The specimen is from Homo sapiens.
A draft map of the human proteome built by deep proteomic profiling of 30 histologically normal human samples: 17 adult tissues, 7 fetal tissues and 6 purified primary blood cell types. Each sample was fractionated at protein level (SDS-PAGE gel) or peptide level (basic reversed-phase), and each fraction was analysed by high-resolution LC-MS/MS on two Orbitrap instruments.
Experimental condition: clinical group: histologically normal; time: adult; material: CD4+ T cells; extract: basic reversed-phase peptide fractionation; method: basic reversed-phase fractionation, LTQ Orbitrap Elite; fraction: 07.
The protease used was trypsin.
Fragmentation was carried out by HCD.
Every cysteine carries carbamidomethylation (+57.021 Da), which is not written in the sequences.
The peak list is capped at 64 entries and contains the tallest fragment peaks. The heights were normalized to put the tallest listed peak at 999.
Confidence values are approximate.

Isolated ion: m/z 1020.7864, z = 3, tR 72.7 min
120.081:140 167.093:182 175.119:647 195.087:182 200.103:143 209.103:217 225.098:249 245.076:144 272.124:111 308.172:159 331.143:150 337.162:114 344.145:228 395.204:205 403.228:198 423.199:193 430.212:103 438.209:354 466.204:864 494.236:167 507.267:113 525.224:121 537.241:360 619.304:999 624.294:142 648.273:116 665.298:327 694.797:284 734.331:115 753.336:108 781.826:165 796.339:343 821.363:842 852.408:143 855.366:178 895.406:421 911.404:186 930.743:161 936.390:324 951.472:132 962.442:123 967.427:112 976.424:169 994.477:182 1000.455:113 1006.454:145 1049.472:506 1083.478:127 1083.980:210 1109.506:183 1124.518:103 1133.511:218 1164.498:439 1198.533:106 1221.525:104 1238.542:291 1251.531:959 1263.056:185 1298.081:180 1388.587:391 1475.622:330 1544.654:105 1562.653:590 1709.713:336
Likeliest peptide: [+43.0058]-DLGHAQMVVDELFSSHSDLDSDSELDR (0.99)
Chemical formula: C126H194N36O51S; Calculated mass: 3059.3414 Da; Share of listed intensity explained: 86%; Protein match: Nuclear pore complex protein Nup133 (NUP133, Q8WUM0); Protein positions: 533-559; Observed mass: 3059.337 Da; Residues whose order the peaks leave open: D1-L2, S23-E24, L25-D26
Peak identities: 120.081: imm(F), 167.093: internal GH-CO, 175.119: y1, 195.087: internal GH, 200.103: internal AQ, 209.103: internal HA, 225.098: internal SH, 245.076: internal DE, 272.124: b2, 308.172: internal LGH, 331.143: internal AQM, 337.162: internal HAQ, 344.145: internal VDE, 403.228: y3, 430.212: internal AQMV, 438.209: a4, 466.204: b4, 537.241: b5, 619.304: y5, 648.273: b6-NH3, 665.298: b6, 694.797: y12²⁺, 734.331: y6, 781.826: y14²⁺, 796.339: b7, 821.363: y7, 855.366: y15²⁺, 895.406: b8, 911.404: y24³⁺, 936.390: y8, 967.427: y17-H2O²⁺, 976.424: y17²⁺, 994.477: b9, 1049.472: y9, 1083.478: y19²⁺, 1083.980: y19²⁺ 13C, 1109.506: b10, 1164.498: y10, 1198.533: y21²⁺, 1221.525: b22²⁺, 1238.542: b11, 1251.531: y11, 1298.081: y23²⁺, 1388.587: y12, 1475.622: y13, 1544.654: y14-H2O, 1562.653: y14, 1709.713: y15